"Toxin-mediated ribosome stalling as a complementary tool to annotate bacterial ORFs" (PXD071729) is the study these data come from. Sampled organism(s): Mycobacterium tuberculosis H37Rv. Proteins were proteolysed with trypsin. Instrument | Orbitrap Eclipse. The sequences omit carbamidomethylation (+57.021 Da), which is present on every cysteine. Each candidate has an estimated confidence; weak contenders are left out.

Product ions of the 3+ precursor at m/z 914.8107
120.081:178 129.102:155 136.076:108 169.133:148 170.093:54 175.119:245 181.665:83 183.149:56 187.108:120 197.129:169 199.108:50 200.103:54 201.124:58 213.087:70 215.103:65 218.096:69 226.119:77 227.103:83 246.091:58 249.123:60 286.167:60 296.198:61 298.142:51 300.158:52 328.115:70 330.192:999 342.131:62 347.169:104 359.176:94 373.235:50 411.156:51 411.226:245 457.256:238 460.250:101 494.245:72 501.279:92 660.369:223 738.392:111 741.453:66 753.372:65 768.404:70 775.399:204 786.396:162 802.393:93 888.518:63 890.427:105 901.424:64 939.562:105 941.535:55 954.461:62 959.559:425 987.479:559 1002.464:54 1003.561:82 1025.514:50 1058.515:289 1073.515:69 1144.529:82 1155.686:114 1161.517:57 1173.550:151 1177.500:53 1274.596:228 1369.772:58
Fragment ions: 120.081 F immonium | 169.133 internal-PV-CO | 175.119 y1 | 187.108 internal-VD-CO | 197.129 internal-PV | 201.124 internal-VT | 213.087 internal-PD | 215.103 internal-VD | 296.198 internal-PVV | 328.115 internal-PDD | 347.169 y3 | 411.226 internal-PVVD | 460.250 y4 | 494.245 y9++ | 660.369 y6 | 741.453 b7 | 775.399 y7 | 888.518 b8 | 890.427 y8 | 941.535 b9-H2O | 959.559 b9 | 987.479 y9 | 1058.515 y10 | 1155.686 b11 | 1173.550 y11 | 1274.596 y12 | 1369.772 b13
Peptide: KLGITIDFAPVVDVTDAPDDTVIGDR (near certain, 99%)
Mods: none; Calculated monoisotopic mass: 2741.4123 Da; Mass error: -0.8 ppm; Intensity explained: 52%; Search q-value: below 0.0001; From protein: Beta-hexosaminidase LpqI (lpqI, L7N6B0); Protein positions: 168-193; Species: Mycobacterium tuberculosis; Observed mass: 2741.410 Da
Probably mixed in: NMITGAAQM(ox)DGAILVVAATDGPMPQTR/3 at m/z 915.78, with 246.091 b2 | 359.176 b3 | 501.279 y4 | 786.396 y7 | 901.424 y8 | 1002.464 y9 | 1073.515 y10 | 1177.500 b12